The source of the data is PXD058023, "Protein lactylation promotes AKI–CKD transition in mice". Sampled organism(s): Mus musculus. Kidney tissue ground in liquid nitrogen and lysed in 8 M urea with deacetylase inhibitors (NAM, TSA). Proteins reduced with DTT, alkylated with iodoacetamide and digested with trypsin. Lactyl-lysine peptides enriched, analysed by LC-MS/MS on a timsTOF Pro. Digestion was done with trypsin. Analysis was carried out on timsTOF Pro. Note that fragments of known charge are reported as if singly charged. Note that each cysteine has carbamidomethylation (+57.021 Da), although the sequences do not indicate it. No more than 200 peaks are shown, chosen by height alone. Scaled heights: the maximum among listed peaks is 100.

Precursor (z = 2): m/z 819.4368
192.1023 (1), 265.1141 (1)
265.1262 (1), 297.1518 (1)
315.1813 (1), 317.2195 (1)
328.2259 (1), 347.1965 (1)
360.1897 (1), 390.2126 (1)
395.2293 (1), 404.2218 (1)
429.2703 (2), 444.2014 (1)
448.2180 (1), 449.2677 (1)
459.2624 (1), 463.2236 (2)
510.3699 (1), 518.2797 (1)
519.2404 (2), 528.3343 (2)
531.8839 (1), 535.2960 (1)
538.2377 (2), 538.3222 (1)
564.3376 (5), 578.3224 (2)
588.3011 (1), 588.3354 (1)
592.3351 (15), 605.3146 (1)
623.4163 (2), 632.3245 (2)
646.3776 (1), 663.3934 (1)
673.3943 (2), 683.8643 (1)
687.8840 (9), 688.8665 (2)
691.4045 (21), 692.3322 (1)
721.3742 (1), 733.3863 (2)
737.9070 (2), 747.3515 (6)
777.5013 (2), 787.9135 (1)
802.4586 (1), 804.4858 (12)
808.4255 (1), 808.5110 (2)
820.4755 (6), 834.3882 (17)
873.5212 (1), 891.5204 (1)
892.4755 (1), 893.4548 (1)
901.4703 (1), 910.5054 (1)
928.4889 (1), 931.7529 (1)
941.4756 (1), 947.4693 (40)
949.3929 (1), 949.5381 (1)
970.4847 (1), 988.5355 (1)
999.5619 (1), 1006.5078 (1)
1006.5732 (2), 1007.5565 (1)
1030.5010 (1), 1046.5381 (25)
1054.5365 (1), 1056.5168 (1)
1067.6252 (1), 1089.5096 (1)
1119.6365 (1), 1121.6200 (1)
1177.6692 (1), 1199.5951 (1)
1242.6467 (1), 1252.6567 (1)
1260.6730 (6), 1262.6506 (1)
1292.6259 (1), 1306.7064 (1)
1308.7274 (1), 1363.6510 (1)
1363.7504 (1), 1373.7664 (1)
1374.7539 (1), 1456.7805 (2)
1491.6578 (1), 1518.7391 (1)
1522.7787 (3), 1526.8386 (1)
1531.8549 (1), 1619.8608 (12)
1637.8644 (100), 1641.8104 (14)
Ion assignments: 1637.8644 = precursor, 947.4693 = y9, 1046.5381 = y10, 691.4045 = b5, 834.3882 = y8, 592.3351 = b4, 804.4858 = b6, 1260.6730 = y11, 747.3515 = y7, 564.3376 = a4, 429.2703 = internal-TLK[hydroxyisobutyryl], 519.2404 = y5, 1456.7805 = y13-H2O, 673.3943 = b5-H2O, 737.9070 = y13^2+, 632.3245 = y6, 1119.6365 = b9, 1242.6467 = y11-H2O, 988.5355 = b8-H2O, 328.2259 = internal-LK[hydroxyisobutyryl], 265.1141 = b2, 360.1897 = b3-H2O, 873.5212 = b7-H2O, 891.5204 = b7, 1373.7664 = y12
Top candidate: YTLK[hydroxyisobutyryl]VLSDLGEGEK
Chance of being right: 90%
Mods: hydroxyisobutyrylation on K4; Mass error: +1.9 ppm; Backbone bonds with an ion: 9 of 13; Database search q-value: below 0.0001; Protein: Plastin-1 (Pls1, Q3V0K9); Measured neutral mass: 1636.859 Da; Stretches of unproven order: G10-K14